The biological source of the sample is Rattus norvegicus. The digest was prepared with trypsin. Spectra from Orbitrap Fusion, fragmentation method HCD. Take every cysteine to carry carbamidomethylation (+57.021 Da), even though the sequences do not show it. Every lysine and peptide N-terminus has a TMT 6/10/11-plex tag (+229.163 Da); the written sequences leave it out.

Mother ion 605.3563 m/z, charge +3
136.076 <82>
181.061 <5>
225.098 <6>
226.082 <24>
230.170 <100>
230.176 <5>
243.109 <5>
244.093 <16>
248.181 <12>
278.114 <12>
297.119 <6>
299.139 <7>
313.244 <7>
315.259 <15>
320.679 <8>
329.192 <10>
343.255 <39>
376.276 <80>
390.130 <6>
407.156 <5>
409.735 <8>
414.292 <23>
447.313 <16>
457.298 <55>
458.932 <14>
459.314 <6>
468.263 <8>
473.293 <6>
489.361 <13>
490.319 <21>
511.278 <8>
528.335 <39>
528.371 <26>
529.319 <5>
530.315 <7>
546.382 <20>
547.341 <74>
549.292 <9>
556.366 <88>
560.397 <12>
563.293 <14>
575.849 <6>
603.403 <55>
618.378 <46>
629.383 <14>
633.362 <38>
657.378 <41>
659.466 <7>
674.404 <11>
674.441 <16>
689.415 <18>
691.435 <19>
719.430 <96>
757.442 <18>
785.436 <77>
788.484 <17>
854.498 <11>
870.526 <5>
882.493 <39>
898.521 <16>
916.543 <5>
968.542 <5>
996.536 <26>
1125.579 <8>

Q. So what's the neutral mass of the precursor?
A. 1813.047 Da, found by subtracting 1.00728 from the m/z and multiplying the difference by 3.

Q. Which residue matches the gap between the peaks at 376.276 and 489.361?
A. The step is 113.085; leucine or isoleucine (L/I) has residue mass 113.084 and matches it.

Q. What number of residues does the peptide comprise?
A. Residue count: 13.

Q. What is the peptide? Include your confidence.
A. LANEQIQNAGGLK, probability 99%

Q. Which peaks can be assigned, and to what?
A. 376.276: y1 | 489.361: y2 | 546.382: y3 | 603.403: y4 | 674.441: y5 | 788.484: y6 | 916.543: y7 | 343.255: b1 | 414.292: b2 | 528.335: b3 | 657.378: b4 | 785.436: b5 | 898.521: b6 | 528.371: y3-H2O | 315.259: a1 | 629.383: a4 | 757.442: a5 | 870.526: a6 | 243.109: int(NAG) | 230.170: cleaved tag
Apparently also in the isolation window: INVYYNEAAGNK, 3+, precursor 605.33. Ions: 457.298: b2 | 490.319: y2 | 547.341: y3 | 556.366: b3 | 618.378: y4 | 689.415: y5 | 719.430: b4 | 882.493: b5 | 996.536: b6 | 1125.579: b7